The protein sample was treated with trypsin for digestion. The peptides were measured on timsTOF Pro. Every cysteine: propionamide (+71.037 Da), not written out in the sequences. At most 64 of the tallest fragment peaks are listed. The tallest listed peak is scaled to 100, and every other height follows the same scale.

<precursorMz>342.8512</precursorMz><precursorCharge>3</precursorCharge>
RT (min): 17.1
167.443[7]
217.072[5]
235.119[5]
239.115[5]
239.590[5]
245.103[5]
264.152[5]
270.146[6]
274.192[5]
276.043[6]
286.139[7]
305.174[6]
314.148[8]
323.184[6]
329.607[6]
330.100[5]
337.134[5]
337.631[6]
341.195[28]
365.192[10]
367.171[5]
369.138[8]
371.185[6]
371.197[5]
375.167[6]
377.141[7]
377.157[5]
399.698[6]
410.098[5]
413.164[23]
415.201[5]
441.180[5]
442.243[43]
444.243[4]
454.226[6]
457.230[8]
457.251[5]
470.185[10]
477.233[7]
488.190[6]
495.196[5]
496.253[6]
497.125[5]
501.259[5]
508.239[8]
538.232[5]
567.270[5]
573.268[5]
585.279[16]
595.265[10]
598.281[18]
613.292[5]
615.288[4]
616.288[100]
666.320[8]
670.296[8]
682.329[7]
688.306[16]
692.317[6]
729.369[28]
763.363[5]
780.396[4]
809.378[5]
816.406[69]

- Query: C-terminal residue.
  K, lysine.

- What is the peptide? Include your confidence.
  IPSLCTHGK (high, 99%)

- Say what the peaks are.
  internal TH 239.115; y3-H2O 323.184; y3 341.195; y6²⁺ 365.192; y7-H2O²⁺ 399.698; internal CTH 413.164; y4 442.243; y8²⁺ 457.230; internal CTHG 470.185; internal PSLCT 573.268; y5-H2O 598.281; y5 616.288; y6 729.369; y7 816.406

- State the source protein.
  Fibrillin-1 (FBN1, P35555), residues 1035 to 1043.

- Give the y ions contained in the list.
  y3, y4, y5, y6, y7 and y8.

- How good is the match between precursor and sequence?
  The error is -1.0 ppm, given a calculated m/z of 342.8515.

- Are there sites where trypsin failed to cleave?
  No.